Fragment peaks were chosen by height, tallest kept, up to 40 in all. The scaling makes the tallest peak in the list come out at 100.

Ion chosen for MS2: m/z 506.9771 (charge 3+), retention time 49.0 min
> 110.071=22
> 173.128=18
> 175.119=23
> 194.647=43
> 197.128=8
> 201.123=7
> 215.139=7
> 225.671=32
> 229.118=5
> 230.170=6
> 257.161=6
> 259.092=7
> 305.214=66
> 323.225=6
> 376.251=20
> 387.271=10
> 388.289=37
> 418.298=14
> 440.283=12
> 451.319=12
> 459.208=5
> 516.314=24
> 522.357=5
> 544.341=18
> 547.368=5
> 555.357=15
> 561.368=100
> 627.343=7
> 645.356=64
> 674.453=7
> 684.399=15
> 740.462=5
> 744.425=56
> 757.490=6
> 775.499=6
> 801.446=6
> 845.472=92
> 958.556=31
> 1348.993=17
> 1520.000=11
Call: K[TMTpro]QITVEELVR
Conf.: 98%
Modifications: a TMTpro tag on K1
Molecular formula: C61[13C]7H120N16[15N]2O20
Theoretical neutral mass: 1517.9102 Da
Share of listed intensity explained: 67%
Protein's organism: Rattus norvegicus
Order taken from the database: K1-Q2, L8-V9
What each peak is: 173.128 internal TV-CO, 175.119 y1+, 197.128 internal IT-H2O, 201.123 internal TV, 215.139 internal IT, 229.118 internal VE, 257.161 y2-NH3+, 259.092 internal EE, 305.214 intact tag, 387.271 y3+, 459.208 internal TVEE, 516.314 y4+, 544.341 b2-NH3+, 561.368 b2+, 627.343 y5-H2O+, 645.356 y5+, 674.453 b3+, 744.425 y6+, 757.490 b4-H2O+, 775.499 b4+, 845.472 y7+, 958.556 y8+

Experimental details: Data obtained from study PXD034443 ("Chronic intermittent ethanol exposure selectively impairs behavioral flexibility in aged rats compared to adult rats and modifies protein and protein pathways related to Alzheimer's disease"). Derived from Rattus norvegicus. Experimental condition: material: hippocampus; time: young adult (8 weeks old at start); tmt mix: ethanol gavage and water gavage rats; fraction: 21. Protease for the digest: trypsin. Spectrometer: Q Exactive HF.